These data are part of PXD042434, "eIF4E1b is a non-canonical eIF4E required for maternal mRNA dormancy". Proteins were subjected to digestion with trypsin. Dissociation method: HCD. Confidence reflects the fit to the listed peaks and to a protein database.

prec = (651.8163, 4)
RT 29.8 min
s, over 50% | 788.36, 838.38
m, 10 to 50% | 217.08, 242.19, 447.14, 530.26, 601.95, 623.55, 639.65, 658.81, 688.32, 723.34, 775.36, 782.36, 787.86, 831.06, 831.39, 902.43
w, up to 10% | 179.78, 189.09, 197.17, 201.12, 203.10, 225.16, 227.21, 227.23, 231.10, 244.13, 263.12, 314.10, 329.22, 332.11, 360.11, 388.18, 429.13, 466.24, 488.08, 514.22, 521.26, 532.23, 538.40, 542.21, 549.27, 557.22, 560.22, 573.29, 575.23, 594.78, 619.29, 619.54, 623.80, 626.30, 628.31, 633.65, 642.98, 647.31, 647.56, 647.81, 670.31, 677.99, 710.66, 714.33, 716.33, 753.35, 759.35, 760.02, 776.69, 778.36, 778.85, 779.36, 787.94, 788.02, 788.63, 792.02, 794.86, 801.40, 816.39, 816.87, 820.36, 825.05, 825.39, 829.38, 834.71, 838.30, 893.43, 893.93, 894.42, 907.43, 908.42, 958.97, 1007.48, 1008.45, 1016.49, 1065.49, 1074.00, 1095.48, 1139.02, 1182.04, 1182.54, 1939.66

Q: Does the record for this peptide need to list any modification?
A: The answer is no.

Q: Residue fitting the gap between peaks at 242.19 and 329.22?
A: A difference of 87.03 is observed; it matches serine (S), residue mass 87.03.

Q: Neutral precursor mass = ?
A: 2603.236 Da, where the mass equals 4 times (m/z − 1.00728).

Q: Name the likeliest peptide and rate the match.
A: LKSEDDIKTEEQEQRPEASSER
Confidence: 99%

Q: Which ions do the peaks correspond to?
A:
788.36: y20 3+
838.38: y14 2+
902.43: y15 2+
787.86: y13 2+
831.39: y21 3+ isotope
723.34: y12 2+
530.26: y9 2+
658.81: y11 2+
447.14: internal SEDD
242.19: b2
601.95: y15 3+
639.65: y16 3+
217.08: internal SE
623.55: y21 4+
775.36: y7
688.32: b6
831.06: y21 3+
958.97: y16 2+
1074.00: y18 2+
189.09: internal SE-CO
716.33: y18 3+
594.78: y10 2+
623.80: y21 4+ isotope
829.38: y14-H2O 2+
647.56: prec-NH3 4+
1016.49: y17 2+
759.35: y19 3+
677.99: y17 3+
647.81: prec-NH3 4+ isotope
332.11: internal SED
779.36: y13-H2O 2+ isotope
549.27: y5
801.40: b7
670.31: b6-H2O
466.24: y8 2+
225.16: b2-NH3
894.42: y15-H2O 2+ 2nd isotope
329.22: b3
1182.54: y20 2+ isotope
778.85: y13-H2O 2+
360.11: internal EDD
893.93: y15-H2O 2+ isotope
714.33: y12-H2O 2+
1065.49: y18-NH3 2+
573.29: b5
314.10: internal SED-H2O
388.18: y7 2+
1182.04: y20 2+
1007.48: y17-H2O 2+
203.10: internal TE-CO
231.10: internal TE
521.26: y9-H2O 2+
647.31: prec-H2O 4+
893.43: y15-H2O 2+